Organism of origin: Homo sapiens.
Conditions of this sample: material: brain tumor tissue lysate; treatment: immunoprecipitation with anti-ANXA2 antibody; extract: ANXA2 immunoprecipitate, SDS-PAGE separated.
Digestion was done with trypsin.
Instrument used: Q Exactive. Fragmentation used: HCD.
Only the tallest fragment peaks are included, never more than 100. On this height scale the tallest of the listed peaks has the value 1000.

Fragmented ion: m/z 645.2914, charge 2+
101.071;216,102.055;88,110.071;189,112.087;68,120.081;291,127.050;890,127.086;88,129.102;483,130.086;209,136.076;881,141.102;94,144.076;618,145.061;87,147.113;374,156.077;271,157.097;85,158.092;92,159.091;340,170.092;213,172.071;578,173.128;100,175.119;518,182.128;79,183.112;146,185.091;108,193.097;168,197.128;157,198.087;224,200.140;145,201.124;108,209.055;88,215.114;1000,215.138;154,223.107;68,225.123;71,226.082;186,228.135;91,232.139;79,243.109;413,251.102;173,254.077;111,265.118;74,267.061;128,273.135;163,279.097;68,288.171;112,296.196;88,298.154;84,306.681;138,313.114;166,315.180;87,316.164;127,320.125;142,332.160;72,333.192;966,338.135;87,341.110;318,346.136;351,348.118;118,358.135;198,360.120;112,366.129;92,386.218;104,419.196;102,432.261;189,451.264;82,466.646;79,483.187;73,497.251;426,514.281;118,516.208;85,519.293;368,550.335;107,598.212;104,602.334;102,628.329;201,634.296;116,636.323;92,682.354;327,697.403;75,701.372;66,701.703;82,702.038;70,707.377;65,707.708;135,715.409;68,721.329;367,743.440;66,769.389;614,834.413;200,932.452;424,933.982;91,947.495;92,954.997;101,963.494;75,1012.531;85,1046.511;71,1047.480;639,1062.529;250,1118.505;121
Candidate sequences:
1) [Carbamidomethyl]-NADYSYSVWK	0.80
Observed mass: 1288.568 Da
Marked peaks: 147.113 y1, 333.192 y2, 432.261 y3, 519.293 y4, 682.354 y5, 769.389 y6, 932.452 y7, 1047.480 y8, 1118.505 y9, 172.071 b1, 243.109 b2, 358.135 b3, 129.102 y1-H2O, 130.086 y1-NH3, 315.180 y2-H2O, 316.164 y2-NH3, 226.082 b2-NH3, 341.110 b3-NH3, 144.076 a1, 215.114 a2, 223.107 int(YS-CO), 251.102 int(YS), 279.097 int(DY), 320.125 int(SYS-H2O), 338.135 int(SYS), 348.118 int(DYS-H2O), 366.129 int(DYS), 136.076 Imm-Y, 159.091 Imm-W